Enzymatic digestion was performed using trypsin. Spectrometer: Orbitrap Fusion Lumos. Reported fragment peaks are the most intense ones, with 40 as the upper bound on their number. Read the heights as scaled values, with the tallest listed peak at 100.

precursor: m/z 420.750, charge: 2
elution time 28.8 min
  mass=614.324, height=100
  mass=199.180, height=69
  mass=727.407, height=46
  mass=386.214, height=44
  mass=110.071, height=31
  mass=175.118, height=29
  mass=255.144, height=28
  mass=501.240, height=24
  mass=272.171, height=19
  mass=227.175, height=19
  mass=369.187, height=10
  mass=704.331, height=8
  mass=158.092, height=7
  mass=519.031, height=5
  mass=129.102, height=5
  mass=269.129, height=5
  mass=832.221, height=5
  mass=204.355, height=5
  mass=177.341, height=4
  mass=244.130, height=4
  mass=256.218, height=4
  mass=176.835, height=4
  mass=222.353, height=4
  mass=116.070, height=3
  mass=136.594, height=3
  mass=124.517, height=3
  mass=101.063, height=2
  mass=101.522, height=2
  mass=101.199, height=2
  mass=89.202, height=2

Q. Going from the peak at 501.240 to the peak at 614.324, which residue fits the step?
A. The gap is 113.084, which matches leucine or isoleucine (L/I), residue mass 113.084.

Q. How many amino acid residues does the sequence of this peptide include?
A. Number of residues: 7.

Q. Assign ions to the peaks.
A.
ion	m/z
y1	175.118
y2	272.171
y3	386.214
y4	501.240
y5	614.324
y6	727.407
b2	227.175
y1-NH3	158.092
y2-NH3	255.144
y3-NH3	369.187
a2	199.180

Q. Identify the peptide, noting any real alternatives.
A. ILLDNPR, 0.99

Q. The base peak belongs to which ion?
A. The peak at m/z 614.324 is assigned to y5, which represents the last 5 residues (LDNPR), charge 1+.

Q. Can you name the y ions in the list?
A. y1, y2, y3, y4, y5 and y6.